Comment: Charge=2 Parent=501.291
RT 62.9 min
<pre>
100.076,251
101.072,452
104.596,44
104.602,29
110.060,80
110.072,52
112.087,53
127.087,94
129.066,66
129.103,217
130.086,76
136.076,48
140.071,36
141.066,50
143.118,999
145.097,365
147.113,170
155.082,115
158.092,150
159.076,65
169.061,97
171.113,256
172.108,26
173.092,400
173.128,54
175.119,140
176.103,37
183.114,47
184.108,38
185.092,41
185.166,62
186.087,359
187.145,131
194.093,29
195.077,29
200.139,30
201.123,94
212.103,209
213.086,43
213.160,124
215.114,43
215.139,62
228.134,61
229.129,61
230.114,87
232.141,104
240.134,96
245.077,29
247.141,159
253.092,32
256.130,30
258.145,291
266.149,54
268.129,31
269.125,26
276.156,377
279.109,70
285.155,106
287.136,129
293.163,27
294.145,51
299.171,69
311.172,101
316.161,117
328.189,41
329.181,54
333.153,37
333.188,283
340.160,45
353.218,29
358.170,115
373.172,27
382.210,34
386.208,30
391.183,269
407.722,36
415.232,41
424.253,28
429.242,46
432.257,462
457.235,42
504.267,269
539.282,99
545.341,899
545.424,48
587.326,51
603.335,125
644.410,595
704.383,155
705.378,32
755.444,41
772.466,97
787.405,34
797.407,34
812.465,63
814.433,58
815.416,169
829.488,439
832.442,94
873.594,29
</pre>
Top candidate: ATGQVLVTGR, 99%
Chemical formula: C42H76N14O14 | Cleavages seen: 8 of 9 | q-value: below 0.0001 | Organism: Bordetella bronchiseptica
Matched peaks:
545.341  y5
644.410  y6
432.257  y4
101.072  Q immonium
829.488  y8
173.092  b2
145.097  a2
258.145  internal-VTG
333.188  y3
212.103  b3-H2O
158.092  y1-NH3
175.119  y1
287.136  internal-TGQ
316.161  y3-NH3
358.170  b4
155.082  b2-H2O
285.155  internal-GQV
232.141  y2
772.466  y7
240.134  internal-VTG-H2O
230.114  b3
812.465  y8-NH3
112.087  R-NH3 immonium
340.160  b4-H2O
215.114  y2-NH3
755.444  y7-NH3
415.232  y4-NH3
269.125  internal-TGQ-H2O
Likely also present: AVQTVIDEK, 2+, precursor 501.78. Ions: y1 147.113, b2 171.113, y2 276.156, b3 299.171, y3 391.183, y4 504.267, y5 603.335, y6 704.383, y7 832.442

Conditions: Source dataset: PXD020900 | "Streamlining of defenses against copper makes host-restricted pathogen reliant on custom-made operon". Organism: Bordetella bronchiseptica. Experimental condition: material: cells; medium: Stainer-Scholte medium. Digested with trypsin. The mass spectrometer used for acquisition was Q Exactive.